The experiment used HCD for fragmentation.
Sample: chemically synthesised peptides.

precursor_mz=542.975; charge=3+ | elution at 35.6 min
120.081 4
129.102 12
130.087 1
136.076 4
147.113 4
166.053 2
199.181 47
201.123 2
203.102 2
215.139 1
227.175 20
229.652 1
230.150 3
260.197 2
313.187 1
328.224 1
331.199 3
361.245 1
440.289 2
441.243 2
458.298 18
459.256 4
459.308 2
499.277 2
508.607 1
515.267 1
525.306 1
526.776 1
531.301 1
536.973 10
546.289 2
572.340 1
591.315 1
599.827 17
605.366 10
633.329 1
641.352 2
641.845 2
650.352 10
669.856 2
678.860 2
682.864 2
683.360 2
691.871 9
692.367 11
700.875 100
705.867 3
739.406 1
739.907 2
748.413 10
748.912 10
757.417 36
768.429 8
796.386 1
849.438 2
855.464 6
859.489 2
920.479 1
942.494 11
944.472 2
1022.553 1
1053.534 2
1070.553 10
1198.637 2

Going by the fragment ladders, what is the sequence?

The 3+ precursor ion, m/z 542.975, has neutral mass 1625.903 Da.

From a start of water plus a proton (19.018), the y ions read from the C-terminal end:
y1 147.113: +128.095 = K
y2 260.197: +113.084 = L/I
y3 361.245: +101.048 = T
y4 458.298: +97.053 = P
y5 605.366: +147.068 = F
y6 768.429: +163.063 = Y
y7 855.464: +87.035 = S
y8 942.494: +87.030 = S
y9 1070.553: +128.059 = Q
y10 1198.637: +128.084 = K
Taking the last y ion from MH+ leaves 428.27 = residues left unassigned

b ions: N-terminus first, starting mass one proton (1.007):
b2 227.175: +226.168 = perhaps L/I + L/I
b3 328.224: +101.049 = T
b? 859.489: +531.265 = residues left unassigned
b? 1022.553: +163.064 = Y

Across the two ladders, b 328.224 to the complement of y 1198.637: 101.06 = T

Result: (226.168 Da)TTKQSSYFPTLK, incomplete where a mass is shown. Any L could be I.

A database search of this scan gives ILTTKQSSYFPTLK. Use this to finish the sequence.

IL accounts for the 226.168 gap (calc. 226.168).
The peptide's calculated mass is 1625.903 Da.

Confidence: almost certain, 99%
Explained peaks:
- y1, 147.11
- y2, 260.20
- y3, 361.25
- y4, 458.30
- y4²⁺, 229.65
- y5, 605.37
- y6, 768.43
- y7, 855.46
- y8, 942.49
- y9, 1070.55
- y10, 1198.64
- y10²⁺, 599.83
- y11²⁺, 650.35
- y12²⁺, 700.88
- y13²⁺, 757.42
- b2, 227.18
- b3, 328.22
- b8, 859.49
- b9, 1022.55
- y1-H2O, 129.10
- y1-NH3, 130.09
- y4-H2O, 440.29
- y9-NH3, 1053.53
- y9-H2O²⁺, 526.78
- y10-NH3²⁺, 591.32
- y11-H2O²⁺, 641.35
- y12-H2O²⁺, 691.87
- y12-NH3²⁺, 692.37
- y13-H2O²⁺, 748.41
- a2, 199.18
- precursor-H2O³⁺, 536.97
- TT internal, 203.10
- LT internal, 215.14
- TK internal, 230.15
- TTK-H2O internal, 313.19
- TTK internal, 331.20
- TTKQ internal, 459.26
- imm(F), 120.08
- imm(Y), 136.08
- y13-H2O²⁺ iso1, 748.91